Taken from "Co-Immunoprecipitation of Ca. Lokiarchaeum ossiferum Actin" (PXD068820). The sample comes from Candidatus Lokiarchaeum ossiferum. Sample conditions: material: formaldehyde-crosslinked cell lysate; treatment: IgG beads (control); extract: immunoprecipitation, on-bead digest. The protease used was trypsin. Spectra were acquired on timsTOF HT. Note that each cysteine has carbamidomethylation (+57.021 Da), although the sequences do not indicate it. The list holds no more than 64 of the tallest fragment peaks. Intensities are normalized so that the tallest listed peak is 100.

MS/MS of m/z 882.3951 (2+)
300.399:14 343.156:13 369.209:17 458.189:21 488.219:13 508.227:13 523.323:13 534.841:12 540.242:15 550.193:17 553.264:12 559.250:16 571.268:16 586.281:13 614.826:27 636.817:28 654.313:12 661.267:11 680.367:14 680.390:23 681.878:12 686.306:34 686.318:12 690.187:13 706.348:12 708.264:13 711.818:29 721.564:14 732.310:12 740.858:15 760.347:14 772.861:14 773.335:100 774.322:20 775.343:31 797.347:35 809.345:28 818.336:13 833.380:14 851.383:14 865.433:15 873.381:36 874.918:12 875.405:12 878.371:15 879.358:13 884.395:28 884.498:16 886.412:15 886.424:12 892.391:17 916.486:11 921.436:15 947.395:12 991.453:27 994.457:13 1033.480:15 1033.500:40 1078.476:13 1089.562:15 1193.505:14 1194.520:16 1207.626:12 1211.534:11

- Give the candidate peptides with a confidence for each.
  VAGDDLCFISGCNHAK [99%]

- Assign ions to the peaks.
  343.156	b4
458.189	b5
553.264	b6-H2O
571.268	b6
686.306	y6
773.335	y7
797.347	y14(2+)
809.345	b15(2+)
873.381	prec-H2O(2+)
878.371	b8
886.424	y8
991.453	b9
1033.480	y9
1078.476	b10
1193.505	y10

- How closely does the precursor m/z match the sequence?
  The m/z should be 882.3956 in theory, so the error is -0.6 ppm.

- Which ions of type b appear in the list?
  b4, b5, b6, b8, b9, b10 and b15.

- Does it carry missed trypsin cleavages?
  No, none.

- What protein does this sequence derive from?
  Thermosome subunit alpha (NEF87_004053, A0ABY6HW68), residues 352 to 367.